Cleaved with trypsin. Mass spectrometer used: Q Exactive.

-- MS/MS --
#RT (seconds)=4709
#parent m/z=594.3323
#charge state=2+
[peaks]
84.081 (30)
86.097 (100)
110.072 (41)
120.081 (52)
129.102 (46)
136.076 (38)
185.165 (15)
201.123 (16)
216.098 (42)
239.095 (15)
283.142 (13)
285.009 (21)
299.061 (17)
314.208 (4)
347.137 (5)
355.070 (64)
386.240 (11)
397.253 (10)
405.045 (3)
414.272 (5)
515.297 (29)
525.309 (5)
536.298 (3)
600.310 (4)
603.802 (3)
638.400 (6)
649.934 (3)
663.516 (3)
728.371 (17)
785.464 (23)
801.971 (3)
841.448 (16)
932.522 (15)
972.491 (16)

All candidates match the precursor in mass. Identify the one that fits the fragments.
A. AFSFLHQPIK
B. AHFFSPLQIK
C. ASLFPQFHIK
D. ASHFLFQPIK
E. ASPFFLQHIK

Pick E, ASPFFLQHIK. The b and y ion matches total 0 for A, 0 for B, 2 for C, 1 for D and 6 for E.

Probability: 99%
Annotated peaks: immonium K-17 (84.081) | immonium L/I (86.097) | immonium H (110.072) | immonium F (120.081) | y1-18 (129.102) | y3 (397.253) | y8(2+) (515.297) | y4 (525.309) | y5 (638.400) | y6 (785.464) | y7 (932.522)